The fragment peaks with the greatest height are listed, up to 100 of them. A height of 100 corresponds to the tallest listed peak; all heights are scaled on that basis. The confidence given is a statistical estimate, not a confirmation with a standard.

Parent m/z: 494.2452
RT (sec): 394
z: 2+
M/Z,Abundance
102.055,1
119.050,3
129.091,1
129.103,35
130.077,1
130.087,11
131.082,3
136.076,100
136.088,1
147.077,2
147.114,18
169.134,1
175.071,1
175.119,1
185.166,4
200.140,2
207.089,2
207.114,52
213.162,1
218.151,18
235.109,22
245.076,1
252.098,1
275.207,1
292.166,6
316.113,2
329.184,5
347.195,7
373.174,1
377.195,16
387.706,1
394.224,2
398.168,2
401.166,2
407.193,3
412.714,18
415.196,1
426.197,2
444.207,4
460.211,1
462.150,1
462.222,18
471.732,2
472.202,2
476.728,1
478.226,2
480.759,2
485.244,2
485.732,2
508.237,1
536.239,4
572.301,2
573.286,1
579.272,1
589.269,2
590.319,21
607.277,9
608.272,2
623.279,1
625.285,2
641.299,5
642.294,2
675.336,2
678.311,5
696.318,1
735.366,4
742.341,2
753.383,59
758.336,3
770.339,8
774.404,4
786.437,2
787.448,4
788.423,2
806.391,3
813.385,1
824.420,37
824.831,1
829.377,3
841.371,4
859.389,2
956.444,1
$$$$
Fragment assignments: 147.114 [y1] | 218.151 [y2] | 347.195 [y3] | 462.222 [y4] | 590.319 [y5] | 753.383 [y6] | 377.195 [y6++] | 824.420 [y7] | 412.714 [y7++] | 235.109 [b2] | 641.299 [b5] | 770.339 [b6] | 841.371 [b7] | 129.103 [y1-H2O] | 130.087 [y1-NH3] | 200.140 [y2-H2O] | 329.184 [y3-H2O] | 444.207 [y4-H2O] | 573.286 [y5-NH3] | 735.366 [y6-H2O] | 207.114 [a2] | 742.341 [a6] | 813.385 [a7] | 485.244 [prec-H2O++] | 485.732 [prec-NH3++] | 245.076 [int. DE] | 292.166 [int. YK] | 373.174 [int. KDE] | 407.193 [int. YKD] | 536.239 [int. YKDE] | 102.055 [imm. E] | 136.076 [imm. Y]
Ranking:
#1 YAYKDEAK	99%
Formula: C45H66N10O15
Theoretical neutral mass: 986.4709 Da
Error: +5.0 ppm
Explained intensity: 82%
Bonds covered: 7 of 7
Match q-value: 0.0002
Protein: Uncharacterized protein (C3Y92_10805, A0A4P6HM43)
Residues whose order the peaks leave open: none

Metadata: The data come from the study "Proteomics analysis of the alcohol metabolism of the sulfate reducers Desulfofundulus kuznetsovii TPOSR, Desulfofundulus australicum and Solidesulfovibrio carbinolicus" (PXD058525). Conditions of this sample: material: cells; genotype: wild type; treatment: electron donor: ethanol; dose: 20 mM; medium: sulfate basal medium with cobalt and vitamin B12; time: mid-exponential phase. Proteins were digested with trypsin. Instrument and fragmentation method: Orbitrap Exploris 480, HCD.